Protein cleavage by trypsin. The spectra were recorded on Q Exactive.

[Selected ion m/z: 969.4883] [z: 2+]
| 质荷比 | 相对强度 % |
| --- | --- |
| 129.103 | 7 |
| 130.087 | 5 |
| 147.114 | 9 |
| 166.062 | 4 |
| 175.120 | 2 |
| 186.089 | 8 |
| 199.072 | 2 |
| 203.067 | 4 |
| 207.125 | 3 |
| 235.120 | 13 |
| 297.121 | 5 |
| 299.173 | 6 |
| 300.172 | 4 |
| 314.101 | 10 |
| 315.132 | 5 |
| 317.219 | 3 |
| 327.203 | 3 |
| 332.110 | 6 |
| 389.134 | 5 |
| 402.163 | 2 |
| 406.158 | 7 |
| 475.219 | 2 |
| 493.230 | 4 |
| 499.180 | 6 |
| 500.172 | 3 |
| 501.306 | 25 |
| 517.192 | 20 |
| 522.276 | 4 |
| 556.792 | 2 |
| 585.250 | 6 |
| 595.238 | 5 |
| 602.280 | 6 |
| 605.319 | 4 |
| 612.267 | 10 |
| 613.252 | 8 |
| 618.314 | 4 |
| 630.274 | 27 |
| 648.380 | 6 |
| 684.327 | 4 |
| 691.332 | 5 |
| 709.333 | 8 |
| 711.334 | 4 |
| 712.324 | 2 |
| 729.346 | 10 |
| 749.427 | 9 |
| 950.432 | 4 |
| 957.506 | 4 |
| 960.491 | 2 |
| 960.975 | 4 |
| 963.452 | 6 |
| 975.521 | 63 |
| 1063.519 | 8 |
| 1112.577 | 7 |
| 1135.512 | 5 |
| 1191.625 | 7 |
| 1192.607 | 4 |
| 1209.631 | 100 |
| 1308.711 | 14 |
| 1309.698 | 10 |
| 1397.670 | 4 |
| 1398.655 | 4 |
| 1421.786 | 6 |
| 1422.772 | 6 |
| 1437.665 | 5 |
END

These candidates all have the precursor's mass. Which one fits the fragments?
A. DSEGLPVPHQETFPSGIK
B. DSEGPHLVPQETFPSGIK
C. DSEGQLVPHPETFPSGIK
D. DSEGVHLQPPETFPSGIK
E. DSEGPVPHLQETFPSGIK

DSEGQLVPHPETFPSGIK, choice C. Matched b and y ion counts: 9 for A, 9 for B, 20 for C, 11 for D and 10 for E.

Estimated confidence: near certain, 99%
What each peak is: 129.103 is y1-H2O; 130.087 is y1-NH3; 147.114 is y1; 186.089 is int. GQ; 203.067 is b2; 207.125 is int. PH-CO; 235.120 is int. PH; 297.121 is int. EGQ-H2O; 299.173 is int. GQL; 314.101 is b3-H2O; 315.132 is int. EGQ; 317.219 is y3; 332.110 is b3; 389.134 is b4; 402.163 is int. SEGQ; 475.219 is int. PETF; 499.180 is b5-H2O; 501.306 is y5; 517.192 is b5; 556.792 is y10 2+; 602.280 is a6; 605.319 is y11 2+; 612.267 is b6-H2O; 613.252 is b6-NH3; 630.274 is b6; 648.380 is y6; 709.333 is int. PHPETF; 711.334 is b7-H2O; 712.324 is b7-NH3; 729.346 is b7; 749.427 is y7; 957.506 is y9-H2O; 960.491 is precursor-H2O 2+; 960.975 is precursor-NH3 2+; 963.452 is b9; 975.521 is y9; 1112.577 is y10; 1191.625 is y11-H2O; 1192.607 is y11-NH3; 1209.631 is y11; 1308.711 is y12; 1421.786 is y13; 1437.665 is b13